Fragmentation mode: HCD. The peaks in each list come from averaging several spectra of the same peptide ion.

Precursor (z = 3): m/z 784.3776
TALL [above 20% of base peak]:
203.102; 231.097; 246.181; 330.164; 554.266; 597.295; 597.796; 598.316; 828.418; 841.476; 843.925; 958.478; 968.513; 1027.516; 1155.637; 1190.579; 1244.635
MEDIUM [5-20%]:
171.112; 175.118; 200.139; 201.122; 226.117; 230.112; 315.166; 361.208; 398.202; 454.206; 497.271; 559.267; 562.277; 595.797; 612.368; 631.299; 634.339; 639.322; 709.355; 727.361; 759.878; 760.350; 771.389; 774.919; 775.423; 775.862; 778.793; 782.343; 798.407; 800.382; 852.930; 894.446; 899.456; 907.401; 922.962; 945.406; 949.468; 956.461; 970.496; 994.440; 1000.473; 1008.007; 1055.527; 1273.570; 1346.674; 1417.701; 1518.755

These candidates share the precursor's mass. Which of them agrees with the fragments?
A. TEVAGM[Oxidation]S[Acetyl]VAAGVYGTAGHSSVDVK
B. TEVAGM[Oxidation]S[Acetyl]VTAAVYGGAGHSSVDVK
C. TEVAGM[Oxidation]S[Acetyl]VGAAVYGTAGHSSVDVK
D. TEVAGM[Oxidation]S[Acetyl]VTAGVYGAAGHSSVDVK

Option: D; peptide: TEVAGM[Oxidation]S[Acetyl]VTAGVYGAAGHSSVDVK. The number of matched b and y ions is 11 for A, 14 for B, 11 for C and 16 for D.

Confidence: very high
Matched peaks: 171.112 is internal-VA, 201.122 is internal-VT, 203.102 is a(2), 230.112 is internal-TAG, 231.097 is b(2), 246.181 is y(2), 330.164 is b(3), 361.208 is y(3), 595.797 is y(12)²⁺, 634.339 is y(6), 709.355 is y(15)²⁺, 759.878 is y(16)²⁺, 828.418 is y(8), 899.456 is y(9), 970.496 is y(10), 1027.516 is y(11), 1190.579 is y(12), 1346.674 is y(14), 1417.701 is y(15), 1518.755 is y(16)